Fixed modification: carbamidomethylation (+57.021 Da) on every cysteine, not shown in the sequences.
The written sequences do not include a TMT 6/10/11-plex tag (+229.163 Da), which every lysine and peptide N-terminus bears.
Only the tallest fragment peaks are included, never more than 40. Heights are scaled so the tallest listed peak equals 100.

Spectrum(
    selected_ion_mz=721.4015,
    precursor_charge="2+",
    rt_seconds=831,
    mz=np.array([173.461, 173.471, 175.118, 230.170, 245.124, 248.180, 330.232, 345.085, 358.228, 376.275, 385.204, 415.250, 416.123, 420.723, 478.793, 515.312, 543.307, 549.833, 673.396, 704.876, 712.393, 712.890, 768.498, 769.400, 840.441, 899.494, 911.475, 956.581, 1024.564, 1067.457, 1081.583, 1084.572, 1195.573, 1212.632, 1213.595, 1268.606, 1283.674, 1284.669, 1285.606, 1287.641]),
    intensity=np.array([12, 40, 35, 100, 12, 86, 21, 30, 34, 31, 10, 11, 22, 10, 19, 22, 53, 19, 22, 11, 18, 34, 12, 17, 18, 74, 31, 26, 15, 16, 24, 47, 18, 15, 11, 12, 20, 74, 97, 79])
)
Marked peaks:
- 175.12: y(1)
- 673.40: y(7)
- 899.49: y(9)
- 1084.57: y(11)
- 358.23: b(1)
- 415.25: b(2)
- 543.31: b(3)
- 769.40: b(5)
- 840.44: b(6)
- 911.48: b(7)
- 1024.56: b(8)
- 1081.58: b(9)
- 245.12: y(2)-NH3
- 330.23: a(1)
- 515.31: a(3)
- 712.39: prec-H2O(2+)
- 712.89: prec-NH3(2+)
- 385.20: internal EAAL
- 230.17: whole tag
ID: QGQPEAALGVSR
Est. probability: 99%
Close rivals: none found
Molecular formula: C58[13C]4H105N18[15N]O20
Calculated monoisotopic mass: 1440.7888 Da
Error: -0.2 ppm
Explained intensity: 48%
Backbone bonds with an ion: 9 of 11
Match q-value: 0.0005
Protein match: Chitin synthase-like protein (CTHT_0049020, G0SB61)
Location: 372-383
Species: Chaetomium thermophilum

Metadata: Sample origin: Thermochaetoides thermophila. The sample: strain: CGMCC 3.17990; material: mycelium; medium: CCM medium; time: 3 days growth; temperature: 30, 50 and 55 °C mixed in one TMT set; fraction: 16. Enzymatic digestion was performed using trypsin. Instrument: Q Exactive Plus, HCD.